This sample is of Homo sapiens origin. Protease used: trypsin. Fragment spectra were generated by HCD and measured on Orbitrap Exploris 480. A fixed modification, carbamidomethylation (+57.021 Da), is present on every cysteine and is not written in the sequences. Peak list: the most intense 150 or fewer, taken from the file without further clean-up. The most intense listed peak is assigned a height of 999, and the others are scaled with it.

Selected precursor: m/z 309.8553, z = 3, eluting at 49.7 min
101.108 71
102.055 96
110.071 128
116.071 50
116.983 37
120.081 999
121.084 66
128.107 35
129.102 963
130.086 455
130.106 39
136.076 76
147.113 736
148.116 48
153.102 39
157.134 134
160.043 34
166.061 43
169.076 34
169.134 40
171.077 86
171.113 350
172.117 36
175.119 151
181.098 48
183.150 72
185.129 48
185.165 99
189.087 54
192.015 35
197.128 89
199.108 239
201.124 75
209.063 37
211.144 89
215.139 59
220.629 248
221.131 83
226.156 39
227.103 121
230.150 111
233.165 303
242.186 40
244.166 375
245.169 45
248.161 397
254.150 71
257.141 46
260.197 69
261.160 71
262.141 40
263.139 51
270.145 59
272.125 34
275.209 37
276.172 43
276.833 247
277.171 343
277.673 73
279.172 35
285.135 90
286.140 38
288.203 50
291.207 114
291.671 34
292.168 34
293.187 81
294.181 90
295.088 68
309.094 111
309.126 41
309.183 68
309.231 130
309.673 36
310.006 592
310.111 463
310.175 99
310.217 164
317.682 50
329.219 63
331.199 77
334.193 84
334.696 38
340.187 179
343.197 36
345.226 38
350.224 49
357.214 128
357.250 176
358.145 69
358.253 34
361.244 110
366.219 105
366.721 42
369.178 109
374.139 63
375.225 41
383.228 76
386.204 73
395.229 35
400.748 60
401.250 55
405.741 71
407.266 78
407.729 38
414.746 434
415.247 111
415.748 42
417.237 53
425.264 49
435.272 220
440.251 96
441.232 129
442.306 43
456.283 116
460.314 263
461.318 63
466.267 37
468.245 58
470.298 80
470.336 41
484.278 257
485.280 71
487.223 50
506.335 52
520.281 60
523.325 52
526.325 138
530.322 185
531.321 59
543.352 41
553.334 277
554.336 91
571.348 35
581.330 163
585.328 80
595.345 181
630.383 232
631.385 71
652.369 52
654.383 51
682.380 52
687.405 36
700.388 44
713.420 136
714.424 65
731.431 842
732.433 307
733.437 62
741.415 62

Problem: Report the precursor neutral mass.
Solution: Result 926.544 Da; calc: (m/z − 1.00728) × 3.

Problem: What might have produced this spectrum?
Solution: VAATIPLDK (secure)

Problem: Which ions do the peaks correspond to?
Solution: imm K (101.108) | y1-H2O (129.102) | y1-NH3 (130.086) | y1-H2O 13C (130.106) | y1 (147.113) | y1 13C (148.116) | b2-H2O (153.102) | b2 (171.113) | b2 13C (172.117) | y2 (262.141) | y8^3+ (276.833) | y5^2+ (293.187) | b4 (343.197) | y3-H2O (357.214) | y3 (375.225) | y8-H2O^2+ (405.741) | y8^2+ (414.746) | y8^2+ 13C (415.247) | y8^2+ 13C2 (415.748) | b5 (456.283) | b6 (553.334) | b6 13C (554.336)